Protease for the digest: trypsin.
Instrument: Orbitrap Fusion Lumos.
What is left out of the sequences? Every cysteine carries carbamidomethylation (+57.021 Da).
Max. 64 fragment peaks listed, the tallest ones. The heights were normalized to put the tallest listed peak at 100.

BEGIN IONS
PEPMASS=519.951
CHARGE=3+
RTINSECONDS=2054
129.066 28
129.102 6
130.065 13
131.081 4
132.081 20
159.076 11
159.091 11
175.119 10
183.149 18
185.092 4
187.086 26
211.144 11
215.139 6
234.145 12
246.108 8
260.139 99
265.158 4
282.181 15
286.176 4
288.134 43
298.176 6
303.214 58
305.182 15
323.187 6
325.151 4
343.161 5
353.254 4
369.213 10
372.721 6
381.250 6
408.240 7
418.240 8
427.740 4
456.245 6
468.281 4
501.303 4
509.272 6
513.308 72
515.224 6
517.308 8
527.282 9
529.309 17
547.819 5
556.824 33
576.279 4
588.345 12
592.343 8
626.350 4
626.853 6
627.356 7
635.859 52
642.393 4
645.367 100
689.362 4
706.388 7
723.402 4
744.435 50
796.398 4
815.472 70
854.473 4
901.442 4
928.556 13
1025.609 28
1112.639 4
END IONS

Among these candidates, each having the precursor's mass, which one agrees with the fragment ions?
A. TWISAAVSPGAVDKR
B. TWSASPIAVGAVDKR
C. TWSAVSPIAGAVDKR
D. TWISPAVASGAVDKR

TWSASPIAVGAVDKR, candidate B. Looking at matched b and y ions, we get 9 for A, 19 for B, 12 for C and 9 for D.

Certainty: 99%
What each peak is:
internal-GA 129.066
internal-SA-CO 131.081
internal-SA 159.076
imm. W 159.091
y1 175.119
internal-PI-CO 183.149
internal-SP 185.092
internal-PI 211.144
internal-SAS 246.108
a2 260.139
internal-PIA 282.181
b2 288.134
internal-SPI 298.176
y2 303.214
y6^2 323.187
internal-SASP 343.161
internal-ASPI 369.213
y7^2 372.721
internal-PIAV 381.250
y8^2 408.240
y3 418.240
y10^2 513.308
b5-H2O 515.224
y4 517.308
y11-H2O^2 547.819
y11^2 556.824
y5 588.345
y12^2 592.343
y13-H2O^2 626.853
y6-H2O 627.356
y13^2 635.859
y6 645.367
y7 744.435
b8-H2O 796.398
y8 815.472
y9 928.556
y10 1025.609
y11 1112.639
Likely co-fragmented peptide: QIHVDLPDLPERK, charge 3, m/z 520.62; its peaks: y4 529.309, y5 642.393, b6 706.388, y7 854.473